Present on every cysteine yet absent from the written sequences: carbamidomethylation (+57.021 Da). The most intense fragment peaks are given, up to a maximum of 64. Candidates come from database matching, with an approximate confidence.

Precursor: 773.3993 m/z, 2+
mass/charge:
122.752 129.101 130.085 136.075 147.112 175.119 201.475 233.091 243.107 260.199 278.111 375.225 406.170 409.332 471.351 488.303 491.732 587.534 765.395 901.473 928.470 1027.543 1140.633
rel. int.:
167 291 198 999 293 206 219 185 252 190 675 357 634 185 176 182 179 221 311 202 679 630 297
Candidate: YNQIVYNYLDIK
P(correct): 99%
Precursor mass error: -2.2 ppm; Share of listed intensity explained: 73%; Bond coverage: 8 of 11; Protein: Probable arginine--tRNA ligase, cytoplasmic (rars-1, Q19825)
Matched peaks: y(1)-H2O 129.101 | y(1)-NH3 130.085 | immonium Y 136.075 | y(1) 147.112 | int. NQ 243.107 | y(2) 260.199 | b(2) 278.111 | y(3) 375.225 | b(3) 406.170 | y(4) 488.303 | y(7) 928.470 | y(8) 1027.543 | y(9) 1140.633

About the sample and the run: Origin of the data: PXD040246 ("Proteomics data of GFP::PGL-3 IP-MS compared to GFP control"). In terms of species, the sample is from Caenorhabditis elegans. Sample details: material: embryos; treatment: heat stress (26 °C); extract: GFP-Trap immunoprecipitation. Digest: trypsin. The peptide ions were fragmented by HCD; the mass spectrometer was Orbitrap Exploris 480.